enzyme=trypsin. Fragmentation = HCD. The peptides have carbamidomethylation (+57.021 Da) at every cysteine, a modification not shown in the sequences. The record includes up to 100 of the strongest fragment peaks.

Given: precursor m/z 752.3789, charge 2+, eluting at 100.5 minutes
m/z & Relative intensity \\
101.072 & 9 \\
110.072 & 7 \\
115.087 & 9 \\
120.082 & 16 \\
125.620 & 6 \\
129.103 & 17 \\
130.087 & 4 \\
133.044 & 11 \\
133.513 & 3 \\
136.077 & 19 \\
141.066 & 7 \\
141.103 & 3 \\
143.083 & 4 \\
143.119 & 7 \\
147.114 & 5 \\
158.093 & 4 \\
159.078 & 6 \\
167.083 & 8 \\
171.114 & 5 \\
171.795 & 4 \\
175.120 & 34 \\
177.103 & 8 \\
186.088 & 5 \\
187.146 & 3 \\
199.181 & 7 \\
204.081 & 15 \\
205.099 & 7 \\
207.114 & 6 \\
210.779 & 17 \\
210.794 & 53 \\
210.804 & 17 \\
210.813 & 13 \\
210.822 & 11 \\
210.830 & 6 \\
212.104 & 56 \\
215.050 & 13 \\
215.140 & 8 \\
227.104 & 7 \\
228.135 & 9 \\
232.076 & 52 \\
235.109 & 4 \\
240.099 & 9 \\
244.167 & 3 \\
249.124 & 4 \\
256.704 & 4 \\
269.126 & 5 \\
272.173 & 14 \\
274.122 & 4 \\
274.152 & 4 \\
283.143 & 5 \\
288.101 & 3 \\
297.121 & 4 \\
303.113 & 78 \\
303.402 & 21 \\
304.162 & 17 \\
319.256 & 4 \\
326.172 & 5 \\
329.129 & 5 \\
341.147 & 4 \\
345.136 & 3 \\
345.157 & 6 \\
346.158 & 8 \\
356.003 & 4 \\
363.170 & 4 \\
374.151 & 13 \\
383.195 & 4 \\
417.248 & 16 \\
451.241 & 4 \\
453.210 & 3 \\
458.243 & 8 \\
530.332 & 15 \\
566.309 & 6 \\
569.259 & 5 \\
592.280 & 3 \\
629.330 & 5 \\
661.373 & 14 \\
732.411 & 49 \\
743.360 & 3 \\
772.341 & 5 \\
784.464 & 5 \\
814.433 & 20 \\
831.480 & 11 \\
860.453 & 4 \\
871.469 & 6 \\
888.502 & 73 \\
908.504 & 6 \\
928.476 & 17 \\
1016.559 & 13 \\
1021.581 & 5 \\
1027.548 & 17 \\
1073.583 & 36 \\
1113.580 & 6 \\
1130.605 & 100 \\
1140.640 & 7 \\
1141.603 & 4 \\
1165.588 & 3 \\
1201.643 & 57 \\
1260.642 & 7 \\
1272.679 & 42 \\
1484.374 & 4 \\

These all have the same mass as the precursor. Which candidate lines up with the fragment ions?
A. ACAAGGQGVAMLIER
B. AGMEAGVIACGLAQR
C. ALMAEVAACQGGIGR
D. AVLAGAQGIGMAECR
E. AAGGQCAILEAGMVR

Option A. b and y ions that find a matching peak: 17 for A, 1 for B, 1 for C, 2 for D and 3 for E.

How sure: 99%
Peak annotations: y1 (175.120), y2 (304.162), y3 (417.248), y4 (530.332), y5 (661.373), y6 (732.411), y7 (831.480), y8 (888.502), y9 (1016.559), y10 (1073.583), y11 (1130.605), y12 (1201.643), y13 (1272.679), b2 (232.076), b3 (303.113), b4 (374.151), b9 (772.341), y1-NH3 (158.093), y8-NH3 (871.469), y11-NH3 (1113.580), a2 (204.081), a4 (346.158), int. AA-CO (115.087), int. AA (143.083), int. VA-CO (143.119), int. VA (171.114), int. GQ (186.088), int. GVA (228.135), immonium Q (101.072), immonium C(cam) (133.044)